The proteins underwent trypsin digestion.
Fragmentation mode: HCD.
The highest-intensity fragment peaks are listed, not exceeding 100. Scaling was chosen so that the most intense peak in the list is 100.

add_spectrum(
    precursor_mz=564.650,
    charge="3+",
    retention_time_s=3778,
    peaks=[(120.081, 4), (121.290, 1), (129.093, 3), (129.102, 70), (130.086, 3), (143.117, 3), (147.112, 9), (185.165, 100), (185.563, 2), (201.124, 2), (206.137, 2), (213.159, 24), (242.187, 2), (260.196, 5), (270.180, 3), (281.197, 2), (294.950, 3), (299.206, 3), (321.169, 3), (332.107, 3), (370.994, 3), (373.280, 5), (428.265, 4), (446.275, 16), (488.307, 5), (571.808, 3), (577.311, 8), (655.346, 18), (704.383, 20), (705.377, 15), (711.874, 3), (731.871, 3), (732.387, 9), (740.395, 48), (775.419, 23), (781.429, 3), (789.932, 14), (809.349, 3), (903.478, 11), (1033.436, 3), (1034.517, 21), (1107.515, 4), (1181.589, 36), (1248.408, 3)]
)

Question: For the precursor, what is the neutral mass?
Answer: That works out to 1690.928 Da: (m/z − 1.00728) × 3.

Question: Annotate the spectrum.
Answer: 147.112 [y1], 260.196 [y2], 373.280 [y3], 488.307 [y4], 704.383 [y6], 775.419 [y7], 903.478 [y8], 1034.517 [y9], 1181.589 [y10], 655.346 [y11^2+], 740.395 [y13^2+], 789.932 [y14^2+], 213.159 [b2], 270.180 [b3], 129.102 [y1-18], 130.086 [y1-17], 185.165 [a2], 242.187 [a3], 299.206 [internal-GLK], 332.107 [internal-SED], 446.275 [internal-GLKF], 120.081 [imm F]

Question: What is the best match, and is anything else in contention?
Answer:
#1 LVGLKFMQASEDLLK 99%

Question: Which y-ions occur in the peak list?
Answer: y1, y2, y3, y4, y6, y7, y8, y9, y10, y11, y13 and y14.